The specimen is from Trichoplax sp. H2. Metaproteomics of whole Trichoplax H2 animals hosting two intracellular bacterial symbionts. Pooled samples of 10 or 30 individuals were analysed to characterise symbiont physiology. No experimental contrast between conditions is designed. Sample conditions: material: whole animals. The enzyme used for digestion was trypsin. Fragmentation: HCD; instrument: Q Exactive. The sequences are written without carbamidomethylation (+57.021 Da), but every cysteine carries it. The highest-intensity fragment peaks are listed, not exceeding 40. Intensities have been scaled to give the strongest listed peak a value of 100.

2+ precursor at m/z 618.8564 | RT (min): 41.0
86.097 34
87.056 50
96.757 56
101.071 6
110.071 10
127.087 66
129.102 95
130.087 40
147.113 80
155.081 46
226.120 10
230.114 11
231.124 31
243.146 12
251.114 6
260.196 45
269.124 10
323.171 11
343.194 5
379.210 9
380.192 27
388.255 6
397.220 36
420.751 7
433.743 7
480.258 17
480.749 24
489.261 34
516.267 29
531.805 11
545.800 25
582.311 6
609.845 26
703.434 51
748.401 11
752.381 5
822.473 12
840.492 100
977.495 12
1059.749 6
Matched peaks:
m/z 147.113: y1 +K
m/z 260.196: y2 +I
m/z 388.255: y3 +Q
m/z 703.434: y6 +TIT
m/z 840.492: y7 +H
m/z 420.751: y7²⁺
m/z 155.081: b2 +GP
m/z 269.124: b3 +N
m/z 397.220: b4 +K
m/z 748.401: b7 +HTI
m/z 489.261: b9²⁺ +TQ
m/z 545.800: b10²⁺ +I
m/z 129.102: y1-H2O
m/z 130.087: y1-NH3
m/z 251.114: b3-H2O
m/z 379.210: b4-H2O
m/z 380.192: b4-NH3
m/z 516.267: b5-H2O
m/z 480.258: b9-H2O²⁺
m/z 480.749: b9-NH3²⁺
m/z 127.087: a2
m/z 609.845: p-H2O²⁺
m/z 230.114: int TQ
m/z 243.146: int NK
m/z 343.194: int ITQ
m/z 86.097: imm. L/I
m/z 87.056: imm. N
m/z 101.071: imm. Q
m/z 110.071: imm. H
Proposed peptide: GPNKHTITQIK (0.99)
Modified residues: none
Chemical formula: C54H93N17O16
Calculated mass: 1235.6986 Da
Error: -0.3 ppm
Bond coverage: 8 of 10
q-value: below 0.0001
Protein: T-complex protein 1 subunit zeta (TRIADDRAFT_38421, B3SAN6)